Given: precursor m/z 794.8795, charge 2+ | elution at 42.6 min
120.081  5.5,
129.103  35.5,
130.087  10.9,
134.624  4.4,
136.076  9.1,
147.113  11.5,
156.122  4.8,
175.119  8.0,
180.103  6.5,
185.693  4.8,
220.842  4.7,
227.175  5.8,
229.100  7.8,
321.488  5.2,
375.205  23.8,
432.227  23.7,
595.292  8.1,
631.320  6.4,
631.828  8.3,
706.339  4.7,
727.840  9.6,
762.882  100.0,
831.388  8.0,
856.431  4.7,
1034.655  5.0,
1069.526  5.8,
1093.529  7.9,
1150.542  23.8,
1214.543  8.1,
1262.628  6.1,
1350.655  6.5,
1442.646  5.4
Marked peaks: 147.113 (y1 +K) | 375.205 (y3 +PM) | 432.227 (y4 +G) | 595.292 (y5 +Y) | 1214.543 (b10) | 1442.646 (b12 +PM) | 129.103 (y1-H2O) | 130.087 (y1-NH3) | 1093.529 (b9-CH4SO) | 762.882 (precursor-CH4SO++) | 120.081 (F immonium) | 136.076 (Y immonium)
Candidates:
1. LM[Oxidation]FDRSEVYGPMK, 0.90
Calculated mass: 1587.7425 Da
Explained intensity: 64%
Bonds covered: 4 of 12
Residues the ladder does not order: L1-V8, P11-M12

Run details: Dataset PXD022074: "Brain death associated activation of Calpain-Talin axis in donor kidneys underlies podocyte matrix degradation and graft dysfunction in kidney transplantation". The sample originates from Homo sapiens. The sample: run type: fraction series; material: kidney cortex biopsy, pooled; fraction: gel slice 06. The sample was digested using trypsin. Mass spectrometer used: Q Exactive HF.